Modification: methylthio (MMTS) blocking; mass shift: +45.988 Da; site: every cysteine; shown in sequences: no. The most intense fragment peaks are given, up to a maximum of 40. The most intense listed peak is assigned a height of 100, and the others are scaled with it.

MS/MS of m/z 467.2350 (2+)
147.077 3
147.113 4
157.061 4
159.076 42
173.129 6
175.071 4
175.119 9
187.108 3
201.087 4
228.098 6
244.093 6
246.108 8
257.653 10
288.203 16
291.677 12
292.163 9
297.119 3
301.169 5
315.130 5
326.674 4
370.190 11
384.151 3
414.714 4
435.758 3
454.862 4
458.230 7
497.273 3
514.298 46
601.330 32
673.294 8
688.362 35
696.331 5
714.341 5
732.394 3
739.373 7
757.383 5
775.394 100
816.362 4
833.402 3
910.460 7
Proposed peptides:
1. SASSSPEIR (99%)
Modified residues: none; Chemical formula: C37H64N12O16; Monoisotopic mass: 932.4563 Da; Share of listed intensity explained: 77%; Bond coverage: 6 of 8; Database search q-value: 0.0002; Observed mass: 932.455 Da; Residues whose order the peaks leave open: S1-A2, P6-E7
Peak assignments: internal-SS-CO = 147.077, internal-SS-H2O = 157.061, b2 = 159.076, internal-SS = 175.071, y1 = 175.119, b3-H2O = 228.098, b3 = 246.108, y4++ = 257.653, y2 = 288.203, y5-H2O++ = 292.163, y5++ = 301.169, b4-H2O = 315.130, y8-H2O++ = 414.714, precursor-H2O++ = 458.230, y4-NH3 = 497.273, y4 = 514.298, y5 = 601.330, y6 = 688.362, y7-H2O = 757.383, y7 = 775.394

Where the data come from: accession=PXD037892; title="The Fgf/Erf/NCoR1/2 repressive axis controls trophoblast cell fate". Organism of origin: Mus musculus. Conditions of this sample: strain: TSGFP trophoblast stem cell line; material: trophoblast stem cells; genotype: Tbl1x-3xFlag overexpression; treatment: PD0325901; dose: 3 µM; extract: anti-FLAG co-immunoprecipitation of nuclear extract, on-bead digest; method: Orbitrap Fusion Lumos. The protease used was trypsin. Peptides were fragmented with HCD.